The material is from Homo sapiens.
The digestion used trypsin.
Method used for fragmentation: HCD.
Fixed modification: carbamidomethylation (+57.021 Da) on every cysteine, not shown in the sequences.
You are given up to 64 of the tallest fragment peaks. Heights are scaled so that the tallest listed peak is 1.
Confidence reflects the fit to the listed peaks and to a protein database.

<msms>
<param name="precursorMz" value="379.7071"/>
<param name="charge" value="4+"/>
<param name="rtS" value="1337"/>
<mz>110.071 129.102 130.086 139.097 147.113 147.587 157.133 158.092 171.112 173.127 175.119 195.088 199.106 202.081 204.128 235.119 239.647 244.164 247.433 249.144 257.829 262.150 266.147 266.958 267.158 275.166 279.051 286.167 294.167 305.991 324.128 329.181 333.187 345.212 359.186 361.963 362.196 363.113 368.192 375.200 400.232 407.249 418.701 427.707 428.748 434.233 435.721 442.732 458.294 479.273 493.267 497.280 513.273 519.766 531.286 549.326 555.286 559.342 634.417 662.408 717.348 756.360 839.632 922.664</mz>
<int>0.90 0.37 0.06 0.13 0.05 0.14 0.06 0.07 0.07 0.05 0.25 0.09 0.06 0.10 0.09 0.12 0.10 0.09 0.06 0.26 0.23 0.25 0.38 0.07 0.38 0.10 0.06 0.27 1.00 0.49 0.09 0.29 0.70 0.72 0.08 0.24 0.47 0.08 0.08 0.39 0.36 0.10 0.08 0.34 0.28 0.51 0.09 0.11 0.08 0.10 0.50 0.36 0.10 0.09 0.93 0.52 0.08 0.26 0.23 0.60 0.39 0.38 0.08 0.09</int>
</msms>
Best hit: RHIAAIHGEPTASR
Chance of being right: 0.99
Mods: none
Formula: C64H106N24O19
Share of listed intensity explained: 66%
Backbone bonds with an ion: 12 of 13
Source protein: Peroxisomal biogenesis factor 39 (PEX39, Q5I0X4)
Species: Homo sapiens
Residues the ladder does not order: R1-H2
Peak labels:
- 110.071: Imm-H
- 147.587: b2 2+
- 158.092: y1-NH3
- 171.112: internal-PT-CO
- 175.119: y1
- 195.088: internal-HG
- 199.106: internal-PT
- 204.128: b3 2+
- 239.647: b4 2+
- 262.150: y2
- 266.147: y5 2+
- 267.158: b7 3+
- 275.166: b5 2+
- 286.167: b8 3+
- 294.167: b2
- 324.128: internal-HGE
- 329.181: b9 3+
- 333.187: y3
- 375.200: precursor-H2O 4+
- 400.232: b7 2+
- 407.249: b3
- 418.701: y8-H2O 2+
- 427.707: y8 2+
- 428.748: b8 2+
- 434.233: y4
- 493.267: b9 2+
- 513.273: y5-H2O
- 519.766: y10 2+
- 531.286: y5
- 549.326: b5
- 555.286: y11 2+
- 634.417: a6
- 662.408: b6
- 717.348: y7